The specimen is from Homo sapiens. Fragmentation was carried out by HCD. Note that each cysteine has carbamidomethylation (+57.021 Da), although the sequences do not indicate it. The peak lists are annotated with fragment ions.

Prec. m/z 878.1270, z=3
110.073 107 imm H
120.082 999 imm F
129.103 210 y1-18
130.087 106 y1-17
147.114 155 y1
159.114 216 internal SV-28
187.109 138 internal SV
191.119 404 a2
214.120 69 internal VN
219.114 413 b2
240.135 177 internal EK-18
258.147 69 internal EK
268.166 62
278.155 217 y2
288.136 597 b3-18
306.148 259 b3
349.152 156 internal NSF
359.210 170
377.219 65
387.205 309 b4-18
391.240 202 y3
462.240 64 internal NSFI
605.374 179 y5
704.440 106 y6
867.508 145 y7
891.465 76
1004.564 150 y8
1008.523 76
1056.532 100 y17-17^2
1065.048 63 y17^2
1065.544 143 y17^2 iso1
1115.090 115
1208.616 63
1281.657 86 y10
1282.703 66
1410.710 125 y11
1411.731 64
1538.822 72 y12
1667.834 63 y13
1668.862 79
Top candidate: FASVVNSFIEKENYHYVTILMK
Est. probability: 99%
Modified residues: none
Chemical formula: C123H186N28O34S
Mass error: +7.0 ppm
Matched intensity: 88%
Bonds covered: 14 of 21
Source protein: Nucleotide triphosphate diphosphatase NUDT15 (NUDT15, Q9NV35)
Protein positions: 77-98
Order not fixed by the main ion series: F1-A2, N6-I9, N13-Y14, T18-I19